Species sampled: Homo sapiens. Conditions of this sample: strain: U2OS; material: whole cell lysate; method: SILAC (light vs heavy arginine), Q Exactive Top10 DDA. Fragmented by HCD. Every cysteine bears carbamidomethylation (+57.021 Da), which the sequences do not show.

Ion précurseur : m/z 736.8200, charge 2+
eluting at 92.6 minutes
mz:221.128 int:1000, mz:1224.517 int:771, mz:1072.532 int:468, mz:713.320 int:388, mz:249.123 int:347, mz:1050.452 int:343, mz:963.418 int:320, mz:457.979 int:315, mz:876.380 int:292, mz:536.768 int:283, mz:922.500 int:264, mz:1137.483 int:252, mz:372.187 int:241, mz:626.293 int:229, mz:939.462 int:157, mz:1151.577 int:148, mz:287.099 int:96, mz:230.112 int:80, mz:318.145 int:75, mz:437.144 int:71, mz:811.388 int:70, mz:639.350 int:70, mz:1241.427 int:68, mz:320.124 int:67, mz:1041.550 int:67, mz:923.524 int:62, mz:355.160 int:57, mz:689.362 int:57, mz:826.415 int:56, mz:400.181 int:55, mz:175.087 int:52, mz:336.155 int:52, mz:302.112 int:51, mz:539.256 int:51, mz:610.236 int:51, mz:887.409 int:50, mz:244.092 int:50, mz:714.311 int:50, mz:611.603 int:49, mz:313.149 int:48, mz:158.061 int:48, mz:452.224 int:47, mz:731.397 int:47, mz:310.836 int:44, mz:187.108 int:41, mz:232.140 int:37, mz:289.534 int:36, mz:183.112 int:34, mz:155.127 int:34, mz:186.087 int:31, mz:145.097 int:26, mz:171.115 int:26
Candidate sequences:
- TFSSSSYSSSGYGR | 99%
Molecular formula: C62H89N17O25
Matched intensity: 54%
Bonds covered: 10 of 13
Protein's organism: Homo sapiens
Neutral mass: 1471.625 Da
Marked peaks: y2 232.140, y4 452.224, y5 539.256, y6 626.293, y7 713.320, y8 876.380, y9 963.418, y10 1050.452, y11 1137.483, y12 1224.517, b2 249.123, b3 336.155, b3-H2O 318.145, a2 221.128